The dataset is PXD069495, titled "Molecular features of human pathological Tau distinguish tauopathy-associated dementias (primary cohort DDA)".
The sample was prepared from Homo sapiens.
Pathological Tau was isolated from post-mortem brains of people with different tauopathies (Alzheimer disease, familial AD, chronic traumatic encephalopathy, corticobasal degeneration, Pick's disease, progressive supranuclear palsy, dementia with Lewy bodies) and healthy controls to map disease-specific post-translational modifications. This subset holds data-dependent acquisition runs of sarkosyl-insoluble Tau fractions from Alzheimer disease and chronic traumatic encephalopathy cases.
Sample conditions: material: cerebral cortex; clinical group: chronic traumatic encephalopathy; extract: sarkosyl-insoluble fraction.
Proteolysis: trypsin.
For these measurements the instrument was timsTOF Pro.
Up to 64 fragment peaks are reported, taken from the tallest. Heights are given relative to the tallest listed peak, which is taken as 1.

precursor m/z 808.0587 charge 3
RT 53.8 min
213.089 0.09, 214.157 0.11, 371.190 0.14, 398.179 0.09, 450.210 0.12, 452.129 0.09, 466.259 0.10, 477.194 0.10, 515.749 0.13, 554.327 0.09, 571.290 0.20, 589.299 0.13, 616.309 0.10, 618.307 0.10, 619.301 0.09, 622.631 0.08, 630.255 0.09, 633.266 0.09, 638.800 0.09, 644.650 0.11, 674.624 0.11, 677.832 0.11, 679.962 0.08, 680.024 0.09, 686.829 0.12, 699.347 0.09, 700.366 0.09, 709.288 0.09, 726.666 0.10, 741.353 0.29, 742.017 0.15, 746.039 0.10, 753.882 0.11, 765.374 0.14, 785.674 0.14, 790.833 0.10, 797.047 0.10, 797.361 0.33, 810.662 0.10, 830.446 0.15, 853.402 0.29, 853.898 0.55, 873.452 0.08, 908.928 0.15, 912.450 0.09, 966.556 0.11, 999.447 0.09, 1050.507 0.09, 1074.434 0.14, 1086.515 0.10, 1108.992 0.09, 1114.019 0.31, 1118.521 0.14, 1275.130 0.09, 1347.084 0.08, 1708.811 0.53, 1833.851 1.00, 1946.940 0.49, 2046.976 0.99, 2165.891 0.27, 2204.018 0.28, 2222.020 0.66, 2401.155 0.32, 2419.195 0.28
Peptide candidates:
1. SIC(+71.04)TLQITDTTGSHQFPAM(+15.99)QR [0.90]
Formula: C101H164N30O35S2
Calculated mass: 2421.1417 Da
Error: +5.2 ppm
Matched intensity: 40%
Bond coverage: 9 of 20
Source protein: GTP-binding protein Di-Ras2 (DIRAS2, Q96HU8)
Protein positions: 53-73
Species: Homo sapiens
Stretches of unproven order: S1-I2, C3-T4, T8-S13, H14-Q15, P17-A18, M19-R21
Peak annotations: 450.210 y3, 618.307 y5, 765.374 y6, 515.749 y8(2+), 853.402 y15(2+), 1833.851 y16, 1946.940 y17, 2222.020 y19, 741.353 y19(3+), 589.299 b5, 830.446 b7, 908.928 y16-NH3(2+), 2204.018 y19-H2O, 571.290 b5-H2O, 699.347 b6-H2O, 853.898 y15(2+)+i